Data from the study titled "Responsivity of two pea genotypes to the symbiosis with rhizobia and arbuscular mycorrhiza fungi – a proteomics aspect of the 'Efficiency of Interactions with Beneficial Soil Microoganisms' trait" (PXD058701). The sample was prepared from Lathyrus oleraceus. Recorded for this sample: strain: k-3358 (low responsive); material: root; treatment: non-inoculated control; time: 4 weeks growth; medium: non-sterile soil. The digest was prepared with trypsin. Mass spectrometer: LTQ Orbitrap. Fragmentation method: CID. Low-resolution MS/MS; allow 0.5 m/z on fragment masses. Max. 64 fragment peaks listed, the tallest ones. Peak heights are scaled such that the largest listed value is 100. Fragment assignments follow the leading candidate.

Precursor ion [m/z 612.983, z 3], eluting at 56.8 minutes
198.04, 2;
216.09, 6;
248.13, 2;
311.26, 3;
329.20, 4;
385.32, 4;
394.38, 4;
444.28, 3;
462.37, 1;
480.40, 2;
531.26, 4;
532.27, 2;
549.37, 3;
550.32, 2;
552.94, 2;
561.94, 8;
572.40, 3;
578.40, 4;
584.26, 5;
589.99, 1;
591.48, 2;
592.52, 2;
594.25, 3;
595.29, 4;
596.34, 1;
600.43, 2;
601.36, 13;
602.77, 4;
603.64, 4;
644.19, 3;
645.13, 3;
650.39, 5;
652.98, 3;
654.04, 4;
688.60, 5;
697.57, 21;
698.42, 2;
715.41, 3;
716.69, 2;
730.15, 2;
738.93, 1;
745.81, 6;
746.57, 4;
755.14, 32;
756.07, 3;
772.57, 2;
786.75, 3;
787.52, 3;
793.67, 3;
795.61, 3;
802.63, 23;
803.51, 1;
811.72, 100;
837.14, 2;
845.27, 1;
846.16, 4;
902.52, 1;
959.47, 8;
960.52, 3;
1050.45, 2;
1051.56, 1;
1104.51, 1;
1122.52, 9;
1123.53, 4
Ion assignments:
  216.09 b2
  248.13 y2
  311.26 b3-H2O
  329.20 b3
  394.38 y7++
  549.37 y5
  550.32 y5 iso1
  561.94 y10++
  594.25 b11++
  650.39 y6
  654.04 y12++
  697.57 y13++
  715.41 b7
  755.14 y14++
  787.52 y7
  795.61 b15++
  802.63 y15-H2O++
  811.72 y15++
  959.47 y9
  960.52 y9 iso1
  1122.52 y10
  1123.53 y10 iso1
Likeliest peptide: SKLDSAIYGDHTSTITK (firm, 99%)
Modifications: none
Chemical formula: C79H129N21O29
Calculated monoisotopic mass: 1835.9265 Da
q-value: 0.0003
Source protein: Lipoxygenase (KIW84_045830, A0A9D4XK01)
Neutral mass: 1835.927 Da
Stretches of unproven order: S1-K2, A6-I7, G9-D10, S13-I15, T16-K17